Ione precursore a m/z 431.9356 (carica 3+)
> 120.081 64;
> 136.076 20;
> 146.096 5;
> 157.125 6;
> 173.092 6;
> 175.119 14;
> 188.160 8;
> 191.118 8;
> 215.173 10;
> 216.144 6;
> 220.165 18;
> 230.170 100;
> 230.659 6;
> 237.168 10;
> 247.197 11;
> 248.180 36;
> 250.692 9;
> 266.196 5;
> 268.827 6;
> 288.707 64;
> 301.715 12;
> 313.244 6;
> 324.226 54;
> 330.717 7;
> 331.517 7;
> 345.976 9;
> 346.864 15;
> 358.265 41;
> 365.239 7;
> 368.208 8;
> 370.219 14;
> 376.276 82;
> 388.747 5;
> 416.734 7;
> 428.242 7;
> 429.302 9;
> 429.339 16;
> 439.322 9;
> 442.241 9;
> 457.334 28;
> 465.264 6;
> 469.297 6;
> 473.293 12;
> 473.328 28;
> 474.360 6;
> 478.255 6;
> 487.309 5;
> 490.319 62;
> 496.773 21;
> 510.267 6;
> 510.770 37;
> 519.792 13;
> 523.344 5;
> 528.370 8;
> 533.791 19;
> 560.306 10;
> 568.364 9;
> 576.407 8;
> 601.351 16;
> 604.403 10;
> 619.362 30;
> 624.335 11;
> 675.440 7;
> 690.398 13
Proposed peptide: [TMT6plex]-KVFAENK[TMT6plex]
Conf.: about even
Lower-ranked matches: K[TMT6plex]VFAENK[TMT6plex] (less likely)
Too few site-determining ions to place the modification firmly.
Protein's organism: Homo sapiens
Neutral mass: 1292.785 Da
Assignments under the best match:
Imm-F 120.081
b2-H2O++ 220.165
whole tag 230.170
b1 358.265
y1 376.276
a2 429.339
b2-H2O 439.322
b2 457.334
y2-NH3 473.293
y2 490.319
a3 576.407
y3-H2O 601.351
b3 604.403
y3 619.362
b4 675.440
y4 690.398

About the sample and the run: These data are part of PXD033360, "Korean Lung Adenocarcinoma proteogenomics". The sample originates from Homo sapiens. Sample details: material: lung tissue; clinical group: never-smoker lung adenocarcinoma without EGFR or ALK alteration; extract: tryptic peptides, high-pH reversed-phase fraction, global proteome; fraction: 8. The peptides come from proteins digested with trypsin. Acquired on Q Exactive with HCD.